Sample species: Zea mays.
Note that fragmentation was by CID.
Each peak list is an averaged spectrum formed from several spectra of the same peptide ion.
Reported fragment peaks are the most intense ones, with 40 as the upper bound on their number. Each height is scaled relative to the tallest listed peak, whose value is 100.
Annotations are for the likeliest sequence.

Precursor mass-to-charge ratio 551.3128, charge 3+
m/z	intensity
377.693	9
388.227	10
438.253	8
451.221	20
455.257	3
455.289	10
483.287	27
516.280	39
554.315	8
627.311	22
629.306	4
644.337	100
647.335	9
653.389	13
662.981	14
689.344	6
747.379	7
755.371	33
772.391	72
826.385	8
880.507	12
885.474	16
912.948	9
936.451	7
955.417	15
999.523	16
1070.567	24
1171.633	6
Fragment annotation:
| m/z | ion |
|---|---|
| 388.227 | y3+ |
| 455.289 | a5+ |
| 483.287 | b5+ |
| 516.280 | y4+ |
| 627.311 | y5-NH3+ |
| 644.337 | y5+ |
| 653.389 | b7+ |
| 755.371 | y6-NH3+ |
| 772.391 | y6+ |
| 880.507 | b9+ |
| 885.474 | y7+ |
| 999.523 | y8+ |
| 1070.567 | y9+ |
Proposed sequence: AVVNVVANLQQQNVR (firm)
Modifications: none
Calculated mass: 1650.9166 Da
Share of listed intensity explained: 75%